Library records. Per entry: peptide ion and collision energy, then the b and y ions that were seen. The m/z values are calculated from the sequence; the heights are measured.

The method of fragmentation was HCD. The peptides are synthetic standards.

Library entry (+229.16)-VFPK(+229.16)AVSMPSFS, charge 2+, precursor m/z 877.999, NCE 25
253.12 3 y2
329.24 20 b1
437.20 45 y4
476.31 19 b2
550.87 19 b6++
568.24 6 y5
594.38 18 b7++
655.28 2 y6
659.90 100 b8++
708.43 6 b9++
713.88 3 y11++
751.94 32 b10++
825.48 57 b11++
1001.65 2 b5
1100.72 6 b6
1187.76 5 b7
1279.69 8 y10
1318.80 20 b8
1426.76 7 y11

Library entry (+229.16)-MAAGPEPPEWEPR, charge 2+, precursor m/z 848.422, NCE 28
175.12 6 y1
272.17 100 y2
361.21 37 b1
401.21 4 y3
432.25 38 b2
455.72 2 y7++
503.28 45 b3
560.31 34 b4
587.29 32 y4
657.36 2 b5
716.34 1 y5
786.40 83 b6
813.39 3 y6
883.45 4 b7
910.44 69 y7
1039.48 1 y8
1109.55 14 b9
1136.54 14 y9
1193.56 20 y10
1264.60 13 y11
1295.63 3 b10
1335.63 15 y12
1424.67 21 b11
1521.72 1 b12

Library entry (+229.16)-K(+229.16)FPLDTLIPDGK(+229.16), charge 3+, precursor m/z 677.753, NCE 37
294.22 2 b1++
323.19 20 y4++
367.75 8 b2++
376.28 3 y1
379.73 1 y5++
416.28 2 b3++
433.30 46 y2
472.82 6 b4++
530.33 77 b5++
548.32 19 y3
580.86 79 b6++
587.43 6 b1
637.40 67 b7++
645.38 100 y4
649.38 1 y10++
693.94 15 b8++
734.50 5 b2
758.46 9 y5
871.55 2 y6
944.63 1 b4
972.59 4 y7
1059.66 6 b5
1160.71 5 b6
1273.79 6 b7
1386.88 3 b8

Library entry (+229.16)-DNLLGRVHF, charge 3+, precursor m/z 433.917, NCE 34
166.09 22 y1
303.15 10 y2
345.20 17 b1
364.71 4 y6++
402.21 1 y3
421.26 1 y7++
449.77 79 b6++
459.24 100 b2
499.30 15 b7++
558.31 1 y4
567.83 27 b8++
572.32 44 b3
615.34 58 y5
685.41 4 b4
728.42 25 y6
742.43 2 b5

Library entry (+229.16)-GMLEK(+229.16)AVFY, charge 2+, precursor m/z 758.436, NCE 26
287.19 2 b1
329.15 3 y2
418.23 6 b2
509.31 11 b5++
531.32 8 b3
544.83 24 b6++
594.36 100 b7++
660.36 10 b4
667.90 80 b8++
856.51 9 y5
985.56 6 y6
1088.65 3 b6
1098.64 5 y7
1187.72 3 b7
1229.68 2 y8

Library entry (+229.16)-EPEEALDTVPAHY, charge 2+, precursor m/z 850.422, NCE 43
182.08 1 y1
319.14 100 y2
359.21 99 b1
390.18 15 y3
456.27 8 b2
487.23 27 y4
585.31 30 b3
714.35 69 b4
785.39 70 b5
898.47 18 b6
1013.50 72 b7
1114.55 22 b8
1115.54 5 y10
1213.61 6 b9

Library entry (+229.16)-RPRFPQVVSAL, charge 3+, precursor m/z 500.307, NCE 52
132.10 87 y1
193.64 6 b1++
203.14 20 y2
320.22 21 b3++
386.27 26 b1
393.75 7 b4++
442.28 91 b5++
483.32 7 b2
506.31 100 b6++
555.84 10 b7++
605.37 33 b8++
639.43 3 b3
786.49 1 b4
883.55 9 b5
1011.60 4 b6

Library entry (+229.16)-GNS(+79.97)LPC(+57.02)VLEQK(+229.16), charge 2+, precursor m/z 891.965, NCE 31
287.19 17 b1
376.28 100 y1
401.23 27 b2
504.33 42 y2
568.23 4 b3
633.38 26 y3
746.46 25 y4
845.53 8 y5
1005.56 5 y6
1102.61 60 y7
1215.70 10 y8